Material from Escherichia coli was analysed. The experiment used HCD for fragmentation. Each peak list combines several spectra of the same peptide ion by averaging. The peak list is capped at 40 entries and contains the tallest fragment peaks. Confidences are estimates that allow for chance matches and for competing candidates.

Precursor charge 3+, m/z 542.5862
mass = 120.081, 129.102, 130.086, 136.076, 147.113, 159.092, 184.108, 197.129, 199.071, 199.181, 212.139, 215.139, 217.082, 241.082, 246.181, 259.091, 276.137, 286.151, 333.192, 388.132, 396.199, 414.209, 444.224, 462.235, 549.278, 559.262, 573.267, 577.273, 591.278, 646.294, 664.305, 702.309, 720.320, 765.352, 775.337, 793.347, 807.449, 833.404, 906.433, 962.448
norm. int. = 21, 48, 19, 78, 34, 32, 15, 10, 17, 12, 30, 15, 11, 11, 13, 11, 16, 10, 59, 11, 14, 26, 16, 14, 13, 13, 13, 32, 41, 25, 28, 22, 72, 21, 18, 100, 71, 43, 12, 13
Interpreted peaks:
* 147.113 = y1
* 333.192 = y2
* 462.235 = y3
* 591.278 = y4
* 720.320 = y5
* 833.404 = y6
* 962.448 = y7
* 286.151 = b2
* 414.209 = b3
* 577.273 = b4
* 664.305 = b5
* 793.347 = b6
* 906.433 = b7
* 129.102 = y1-H2O
* 130.086 = y1-NH3
* 444.224 = y3-H2O
* 573.267 = y4-H2O
* 702.309 = y5-H2O
* 396.199 = b3-H2O
* 559.262 = b4-H2O
* 646.294 = b5-H2O
* 775.337 = b6-H2O
* 549.278 = a4
* 765.352 = a6
* 199.071 = internal SE-H2O
* 217.082 = internal SE
* 241.082 = internal EE-H2O
* 259.091 = internal EE
* 388.132 = internal EEE
* 136.076 = immonium Y
* 159.092 = immonium W
Candidate peptides:
1. ERQYSELEEEWK, near certain
Explained intensity: 81% | Bond coverage: 10 of 11 | Protein: Chaperone protein ClpB (clpB, P63284) | Residues: 452-463 | Order not fixed by the main ion series: E1-R2